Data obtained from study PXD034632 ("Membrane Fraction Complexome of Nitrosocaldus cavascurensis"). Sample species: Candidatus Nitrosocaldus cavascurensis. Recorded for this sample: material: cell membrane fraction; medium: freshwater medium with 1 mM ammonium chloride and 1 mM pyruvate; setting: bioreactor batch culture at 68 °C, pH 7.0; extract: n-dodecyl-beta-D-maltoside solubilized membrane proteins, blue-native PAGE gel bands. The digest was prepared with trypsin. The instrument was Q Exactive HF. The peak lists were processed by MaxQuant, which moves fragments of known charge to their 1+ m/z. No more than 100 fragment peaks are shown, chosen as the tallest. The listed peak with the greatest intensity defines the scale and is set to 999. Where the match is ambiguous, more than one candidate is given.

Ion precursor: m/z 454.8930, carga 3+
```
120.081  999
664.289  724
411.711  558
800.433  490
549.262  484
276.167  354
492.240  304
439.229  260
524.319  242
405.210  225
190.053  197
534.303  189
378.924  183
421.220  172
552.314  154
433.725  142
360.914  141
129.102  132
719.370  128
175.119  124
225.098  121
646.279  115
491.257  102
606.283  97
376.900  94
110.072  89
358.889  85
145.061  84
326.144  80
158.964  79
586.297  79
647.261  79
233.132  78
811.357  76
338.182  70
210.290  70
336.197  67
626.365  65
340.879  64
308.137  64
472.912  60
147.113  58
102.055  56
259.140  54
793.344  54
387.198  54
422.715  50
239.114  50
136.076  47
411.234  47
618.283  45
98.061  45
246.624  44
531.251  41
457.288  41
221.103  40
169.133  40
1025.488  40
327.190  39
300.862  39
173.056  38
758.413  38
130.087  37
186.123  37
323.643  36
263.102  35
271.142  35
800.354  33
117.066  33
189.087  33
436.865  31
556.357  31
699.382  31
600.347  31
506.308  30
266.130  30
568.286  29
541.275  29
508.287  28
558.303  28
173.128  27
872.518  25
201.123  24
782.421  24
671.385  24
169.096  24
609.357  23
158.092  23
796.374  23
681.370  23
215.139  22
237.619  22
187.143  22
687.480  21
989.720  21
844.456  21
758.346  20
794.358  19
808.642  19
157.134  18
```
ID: ISHTLFN(deam)GSETR - almost certain
Modified residues: deamidation on N7
Monoisotopic mass: 1361.6575 Da
Cleavages seen: 10 of 11
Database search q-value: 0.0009
From protein: Uncharacterized protein (NCAV_0931, A0A2K5AR33)
Protein positions: 64-75
Precursor neutral mass: 1361.657 Da
Residues whose order the peaks leave open: I1-S2
Marked peaks: {"imm. E": 102.06, "imm. H": 110.07, "int(GS-CO)": 117.07, "imm. F": 120.08, "int(GS)": 145.06, "y1-NH3": 158.09, "int(N(deam)G)": 173.06, "a2": 173.13, "y1": 175.12, "int(TL-CO)": 187.14, "b2": 201.12, "int(TL)": 215.14, "int(HT-H2O)": 221.10, "int(SH)": 225.10, "y4-H2O++": 237.62, "int(HT)": 239.11, "y4++": 246.62, "y2-NH3": 259.14, "int(FN(deam))": 263.10, "y5-H2O++": 266.13, "y2": 276.17, "int(SHT-H2O)": 308.14, "y6-H2O++": 323.64, "int(SHT)": 326.14, "b3": 338.18, "y3-H2O": 387.20, "y3": 405.21, "a4": 411.23, "b4-H2O": 421.22, "b4": 439.23, "y4": 492.24, "a5": 524.32, "y5-H2O": 531.25, "b5-H2O": 534.30, "y5": 549.26, "b5": 552.31, "y6-H2O": 646.28, "y6-NH3": 647.26, "y6": 664.29, "a6": 671.39, "b6-H2O": 681.37, "b6": 699.38, "y7-H2O": 793.34, "y7": 811.36, "y9": 1025.49}